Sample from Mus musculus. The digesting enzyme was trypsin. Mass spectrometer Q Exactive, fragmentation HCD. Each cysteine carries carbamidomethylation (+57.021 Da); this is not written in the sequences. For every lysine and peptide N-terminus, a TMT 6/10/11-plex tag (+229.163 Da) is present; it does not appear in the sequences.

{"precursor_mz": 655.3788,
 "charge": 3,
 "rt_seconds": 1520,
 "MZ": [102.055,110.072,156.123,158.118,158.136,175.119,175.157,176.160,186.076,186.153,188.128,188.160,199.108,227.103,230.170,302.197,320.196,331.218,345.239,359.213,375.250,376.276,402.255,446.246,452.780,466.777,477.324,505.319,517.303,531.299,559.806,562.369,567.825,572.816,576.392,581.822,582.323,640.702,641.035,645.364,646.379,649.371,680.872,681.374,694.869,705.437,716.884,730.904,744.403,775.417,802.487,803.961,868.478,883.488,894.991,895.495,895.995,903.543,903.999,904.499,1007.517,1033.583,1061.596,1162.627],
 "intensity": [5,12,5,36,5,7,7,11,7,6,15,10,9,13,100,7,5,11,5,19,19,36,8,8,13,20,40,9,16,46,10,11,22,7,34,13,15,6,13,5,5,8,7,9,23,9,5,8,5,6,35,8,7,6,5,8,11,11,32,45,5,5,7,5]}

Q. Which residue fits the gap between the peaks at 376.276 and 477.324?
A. Spacing 101.048 -> threonine (T), residue mass 101.048.

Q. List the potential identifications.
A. {"ESKEETPEVTK": 0.99}

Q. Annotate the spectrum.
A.
376.276,y_1
477.324,y_2
576.392,y_3
705.437,y_4
802.487,y_5
903.543,y_6
359.213,b_1
446.246,b_2
402.255,b_3++
466.777,b_4++
1061.596,b_5
531.299,b_5++
1162.627,b_6
581.822,b_6++
694.869,b_8++
744.403,b_9++
572.816,b_6-H2O++
331.218,a_1
649.371,prec-H2O+++
102.055,Imm-E
230.170,tag ion
582.323,b_6++ M+1

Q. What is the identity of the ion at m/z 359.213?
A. m/z 359.213: b_1, the first residue (E), charge 1+.

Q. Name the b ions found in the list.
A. b1, b2, b3, b4, b5, b6, b8 and b9.

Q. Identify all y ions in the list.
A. y1, y2, y3, y4, y5 and y6.